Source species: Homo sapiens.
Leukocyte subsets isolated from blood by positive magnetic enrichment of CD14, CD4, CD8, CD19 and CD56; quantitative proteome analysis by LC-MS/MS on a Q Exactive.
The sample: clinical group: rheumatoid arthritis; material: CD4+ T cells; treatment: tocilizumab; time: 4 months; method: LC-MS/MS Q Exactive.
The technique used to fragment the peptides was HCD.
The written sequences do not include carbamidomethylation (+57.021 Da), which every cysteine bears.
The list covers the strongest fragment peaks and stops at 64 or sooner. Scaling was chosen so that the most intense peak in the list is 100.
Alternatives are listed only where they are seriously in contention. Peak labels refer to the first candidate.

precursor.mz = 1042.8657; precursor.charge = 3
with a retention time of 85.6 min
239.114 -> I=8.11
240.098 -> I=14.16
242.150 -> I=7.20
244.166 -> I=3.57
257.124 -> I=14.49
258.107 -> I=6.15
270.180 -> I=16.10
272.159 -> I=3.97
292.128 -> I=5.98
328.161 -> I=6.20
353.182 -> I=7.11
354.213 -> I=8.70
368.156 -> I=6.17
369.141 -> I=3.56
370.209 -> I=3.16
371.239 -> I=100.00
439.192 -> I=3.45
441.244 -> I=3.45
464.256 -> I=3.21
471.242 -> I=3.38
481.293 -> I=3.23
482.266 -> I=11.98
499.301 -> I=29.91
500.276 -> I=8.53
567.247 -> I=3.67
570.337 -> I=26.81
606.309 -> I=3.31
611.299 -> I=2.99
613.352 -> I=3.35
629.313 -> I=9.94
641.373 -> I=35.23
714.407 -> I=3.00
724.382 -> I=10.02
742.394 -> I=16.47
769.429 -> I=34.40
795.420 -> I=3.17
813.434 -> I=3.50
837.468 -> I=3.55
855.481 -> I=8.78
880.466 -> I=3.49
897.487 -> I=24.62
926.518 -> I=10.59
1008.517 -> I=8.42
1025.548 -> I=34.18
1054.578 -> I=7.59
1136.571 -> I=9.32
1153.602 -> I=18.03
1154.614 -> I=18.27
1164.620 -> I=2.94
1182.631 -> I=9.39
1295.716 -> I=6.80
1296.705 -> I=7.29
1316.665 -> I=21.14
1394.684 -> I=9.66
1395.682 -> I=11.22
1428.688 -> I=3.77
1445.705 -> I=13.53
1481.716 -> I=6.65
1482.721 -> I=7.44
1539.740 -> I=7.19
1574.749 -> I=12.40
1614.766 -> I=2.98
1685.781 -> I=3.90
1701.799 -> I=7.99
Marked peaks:
- internal QE-H2O, 240.10
- internal QL, 242.15
- internal QQ, 257.12
- internal QE, 258.11
- internal GLT, 272.16
- internal YQ, 292.13
- internal AQQ, 328.16
- y(3)-NH3, 354.21
- internal QQL, 370.21
- y(3), 371.24
- internal LAQQ, 441.24
- internal DLEL, 471.24
- b(5)-H2O, 482.27
- y(4), 499.30
- b(5), 500.28
- y(5), 570.34
- b(6), 613.35
- y(6), 641.37
- b(7)-H2O, 724.38
- b(7), 742.39
- y(7), 769.43
- b(8)-H2O, 837.47
- b(8), 855.48
- y(8)-NH3, 880.47
- y(8), 897.49
- b(9), 926.52
- y(9)-NH3, 1008.52
- y(9), 1025.55
- b(10), 1054.58
- y(10)-NH3, 1136.57
- y(10), 1153.60
- y(10) isotope, 1154.61
- b(11)-H2O, 1164.62
- b(11), 1182.63
- b(12), 1295.72
- y(11), 1316.67
- y(12)-NH3, 1428.69
- y(12), 1445.71
- y(13), 1574.75
- y(14)-NH3, 1685.78
What it could be:
#1 LGLTDLELAQQLQQEEYQQQQAAQPVR picked at isotope +1 (fairly confident, 90%)
Source protein: Ubiquitin carboxyl-terminal hydrolase MINDY-1 (MINDY1, Q8N5J2); Residues: 408-434; Neutral mass: 3125.575 Da (M+1 peak); Order taken from the database: L1-D5, P25-R27